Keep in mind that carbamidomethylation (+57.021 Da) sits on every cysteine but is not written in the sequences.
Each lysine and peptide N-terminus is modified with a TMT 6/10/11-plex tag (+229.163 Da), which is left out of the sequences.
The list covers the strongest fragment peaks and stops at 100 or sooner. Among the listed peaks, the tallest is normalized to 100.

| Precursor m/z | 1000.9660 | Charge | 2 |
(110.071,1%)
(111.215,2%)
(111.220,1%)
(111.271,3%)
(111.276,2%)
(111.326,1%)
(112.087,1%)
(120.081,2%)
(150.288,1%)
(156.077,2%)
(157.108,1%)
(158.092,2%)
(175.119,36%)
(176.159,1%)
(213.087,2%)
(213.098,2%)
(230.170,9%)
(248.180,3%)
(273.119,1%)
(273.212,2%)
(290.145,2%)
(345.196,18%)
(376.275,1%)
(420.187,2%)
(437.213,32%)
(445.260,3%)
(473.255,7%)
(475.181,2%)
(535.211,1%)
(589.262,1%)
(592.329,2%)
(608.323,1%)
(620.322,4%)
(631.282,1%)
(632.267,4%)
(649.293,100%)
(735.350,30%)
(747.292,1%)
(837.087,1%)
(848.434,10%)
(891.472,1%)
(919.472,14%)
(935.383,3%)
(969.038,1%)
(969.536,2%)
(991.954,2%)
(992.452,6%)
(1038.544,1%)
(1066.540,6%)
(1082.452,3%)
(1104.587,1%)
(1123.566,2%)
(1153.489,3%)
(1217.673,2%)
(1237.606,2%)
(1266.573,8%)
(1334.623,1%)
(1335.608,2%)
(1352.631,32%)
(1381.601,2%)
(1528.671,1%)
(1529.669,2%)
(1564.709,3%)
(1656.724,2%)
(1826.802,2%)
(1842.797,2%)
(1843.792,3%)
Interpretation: DQFDLAFGNDPDFDR [99%]
Calculated monoisotopic mass: 1999.9115 Da
Precursor mass error: +3.0 ppm
Share of listed intensity explained: 91%
Bond coverage: 13 of 14
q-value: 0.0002
Residues whose order the peaks leave open: P11-D12
Ions assigned:
| m/z | ion |
|---|---|
| 112.087 | imm. R-NH3 |
| 120.081 | imm. F |
| 157.108 | y_1-H2O |
| 158.092 | y_1-NH3 |
| 175.119 | y_1 |
| 213.087 | int(DP) |
| 230.170 | whole tag |
| 273.119 | y_2-NH3 |
| 290.145 | y_2 |
| 345.196 | b_1 |
| 420.187 | y_3-NH3 |
| 437.213 | y_3 |
| 445.260 | a_2 |
| 473.255 | b_2 |
| 475.181 | int(DPDF) |
| 535.211 | y_4-NH3 |
| 592.329 | a_3 |
| 620.322 | b_3 |
| 631.282 | y_5-H2O |
| 632.267 | y_5-NH3 |
| 649.293 | y_5 |
| 735.350 | b_4 |
| 747.292 | y_6-NH3 |
| 848.434 | b_5 |
| 891.472 | a_6 |
| 919.472 | b_6 |
| 935.383 | y_8 |
| 991.954 | prec-H2O²⁺ |
| 992.452 | prec-NH3²⁺ |
| 1038.544 | a_7 |
| 1066.540 | b_7 |
| 1082.452 | y_9 |
| 1123.566 | b_8 |
| 1153.489 | y_10 |
| 1237.606 | b_9 |
| 1266.573 | y_11 |
| 1334.623 | b_10-H2O |
| 1335.608 | b_10-NH3 |
| 1352.631 | b_10 |
| 1381.601 | y_12 |
| 1528.671 | y_13 |
| 1529.669 | y_13+i |
| 1564.709 | b_12 |
| 1656.724 | y_14 |
| 1826.802 | b_14 |

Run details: The sample analysed here came from Oceanidesulfovibrio marinus. The sample: run type: fraction series; strain: CS1; material: cells. The peptides come from proteins digested with trypsin. The peptide ions were fragmented by HCD; the mass spectrometer was Q Exactive Plus.